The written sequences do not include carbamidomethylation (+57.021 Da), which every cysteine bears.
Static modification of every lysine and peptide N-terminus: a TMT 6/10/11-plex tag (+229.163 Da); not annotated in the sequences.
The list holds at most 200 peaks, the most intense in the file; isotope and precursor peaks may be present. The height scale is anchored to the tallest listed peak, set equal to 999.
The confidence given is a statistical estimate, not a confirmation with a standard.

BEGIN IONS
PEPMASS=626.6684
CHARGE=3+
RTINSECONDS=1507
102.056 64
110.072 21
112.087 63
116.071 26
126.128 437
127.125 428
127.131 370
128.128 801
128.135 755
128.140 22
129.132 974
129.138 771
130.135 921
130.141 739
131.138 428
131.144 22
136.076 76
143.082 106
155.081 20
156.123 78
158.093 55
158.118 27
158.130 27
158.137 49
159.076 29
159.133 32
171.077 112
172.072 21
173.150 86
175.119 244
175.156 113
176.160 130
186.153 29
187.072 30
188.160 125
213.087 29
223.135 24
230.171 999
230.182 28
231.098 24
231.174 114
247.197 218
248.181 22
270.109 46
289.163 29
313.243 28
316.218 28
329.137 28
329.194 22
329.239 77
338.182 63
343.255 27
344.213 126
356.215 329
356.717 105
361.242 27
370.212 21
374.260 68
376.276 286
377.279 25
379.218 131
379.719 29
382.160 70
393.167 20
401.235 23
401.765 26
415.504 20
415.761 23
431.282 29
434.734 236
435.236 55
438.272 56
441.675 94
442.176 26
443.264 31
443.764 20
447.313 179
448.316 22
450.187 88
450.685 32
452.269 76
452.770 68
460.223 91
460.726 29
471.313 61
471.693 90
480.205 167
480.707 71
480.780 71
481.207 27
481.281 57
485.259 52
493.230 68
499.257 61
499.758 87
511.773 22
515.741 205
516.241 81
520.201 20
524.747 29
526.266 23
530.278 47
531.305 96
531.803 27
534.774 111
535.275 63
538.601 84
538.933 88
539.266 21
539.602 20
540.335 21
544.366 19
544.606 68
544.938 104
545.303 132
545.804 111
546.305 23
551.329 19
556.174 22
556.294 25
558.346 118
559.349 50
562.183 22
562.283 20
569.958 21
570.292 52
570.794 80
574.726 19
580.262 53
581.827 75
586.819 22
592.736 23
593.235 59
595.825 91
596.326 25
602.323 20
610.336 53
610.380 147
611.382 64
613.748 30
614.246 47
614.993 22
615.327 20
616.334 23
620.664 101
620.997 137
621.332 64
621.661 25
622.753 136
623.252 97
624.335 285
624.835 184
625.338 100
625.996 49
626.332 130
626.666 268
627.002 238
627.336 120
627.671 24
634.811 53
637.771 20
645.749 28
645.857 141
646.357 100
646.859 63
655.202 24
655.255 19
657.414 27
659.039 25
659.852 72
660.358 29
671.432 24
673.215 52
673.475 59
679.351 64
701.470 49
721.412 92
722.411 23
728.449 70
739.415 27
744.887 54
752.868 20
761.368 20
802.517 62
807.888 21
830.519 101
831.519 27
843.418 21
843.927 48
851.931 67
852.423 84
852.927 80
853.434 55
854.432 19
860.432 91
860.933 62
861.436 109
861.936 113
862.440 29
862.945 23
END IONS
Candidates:
1. NKEEAAEYAK plus a calcium ion in place of two protons (+37.947 Da), site not determined: 90%
Source protein: Small ribosomal subunit protein eS6 (Rps6, P62754); Protein's organism: Mus musculus; Measured neutral mass: 1876.983 Da
Identified fragments: 230.171 is tag ion, 129.132 is tag reporter, 130.135 is tag reporter, 128.128 is tag reporter, 129.138 is tag reporter, 128.135 is tag reporter, 130.141 is tag reporter, 126.128 is tag reporter, 127.125 is tag reporter, 131.138 is tag reporter, 127.131 is tag reporter, 376.276 is y(1), 626.666 is precursor+++, 627.002 is precursor+++ iso1, 515.741 is y(7)-H2O++, 447.313 is y(2), 610.380 is y(3), 620.997 is precursor-NH3+++, 344.213 is b(1), 627.336 is precursor+++ iso2, 231.174 is tag ion iso1, 534.774 is b(5)++, 620.664 is precursor-H2O+++, 830.519 is b(3), 721.412 is y(4)-H2O, 516.241 is y(7)-H2O++ iso1, 136.076 is Y immonium, 102.056 is E immonium, 621.332 is precursor-NH3+++ iso1, 611.382 is y(3) iso1, 535.275 is b(5)++ iso1, 802.517 is a(3), 499.257 is b(4)++, 673.475 is a(2), 634.811 is b(7)++, 580.262 is y(8)-H2O++, 570.292 is b(6)++, 701.470 is b(2), 524.747 is y(7)++, 316.218 is a(1), 739.415 is y(4), 831.519 is b(3) iso1, 621.661 is precursor-NH3+++ iso2, 377.279 is y(1) iso1, 627.671 is precursor+++ iso3, 415.761 is b(3)++, 722.411 is y(4)-H2O iso1, 526.266 is b(5)-NH3++, 128.140 is tag reporter, 131.144 is tag reporter, 448.316 is y(2) iso1, 370.212 is y(4)++

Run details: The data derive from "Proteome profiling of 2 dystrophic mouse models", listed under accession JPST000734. The sample derives from Mus musculus. The peptides result from digestion with trypsin. The instrument in this experiment was Q Exactive; ions were fragmented by HCD.